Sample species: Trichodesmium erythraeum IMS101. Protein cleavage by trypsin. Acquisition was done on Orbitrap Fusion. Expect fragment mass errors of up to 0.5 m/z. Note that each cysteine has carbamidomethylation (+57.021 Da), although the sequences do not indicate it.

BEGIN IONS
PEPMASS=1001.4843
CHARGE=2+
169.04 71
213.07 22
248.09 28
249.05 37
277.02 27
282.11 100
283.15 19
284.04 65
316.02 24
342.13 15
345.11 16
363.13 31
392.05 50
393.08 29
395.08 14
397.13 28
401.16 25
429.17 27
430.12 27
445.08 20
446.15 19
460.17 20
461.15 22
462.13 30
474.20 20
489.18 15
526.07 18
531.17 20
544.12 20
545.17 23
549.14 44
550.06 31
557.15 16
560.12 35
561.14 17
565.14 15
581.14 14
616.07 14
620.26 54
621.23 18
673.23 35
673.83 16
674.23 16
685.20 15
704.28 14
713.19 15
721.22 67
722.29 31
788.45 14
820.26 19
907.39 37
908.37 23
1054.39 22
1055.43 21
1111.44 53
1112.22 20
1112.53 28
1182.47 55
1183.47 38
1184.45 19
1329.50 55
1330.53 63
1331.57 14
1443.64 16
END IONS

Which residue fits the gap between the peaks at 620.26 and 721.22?
Spacing 100.96 -> threonine (T), residue mass 101.05.

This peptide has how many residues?
18 residues long.

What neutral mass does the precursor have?
First m/z − 1.00728, then × 2: 2000.954 Da.

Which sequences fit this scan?
FEDPALFAGFWTASVDTK (99%)

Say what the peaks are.
248.09 is y2+ | 363.13 is y3+ | 462.13 is y4+ | 549.14 is y5+ | 620.26 is y6+ | 721.22 is y7+ | 907.39 is y8+ | 1054.39 is y9+ | 1111.44 is y10+ | 1182.47 is y11+ | 1329.50 is y12+ | 277.02 is b2+ | 392.05 is b3+ | 489.18 is b4+ | 560.12 is b5+ | 673.23 is b6+ | 820.26 is b7+ | 345.11 is y3-H2O+ | 445.08 is y4-NH3+ | 531.17 is y5-H2O+ | 704.28 is y7-NH3+ | 249.05 is a2+ | 461.15 is a4+ | 561.14 is b5+ 13C | 621.23 is y6+ 13C | 722.29 is y7+ 13C | 908.37 is y8+ 13C | 1183.47 is y11+ 13C

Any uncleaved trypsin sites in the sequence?
Missed sites: 0.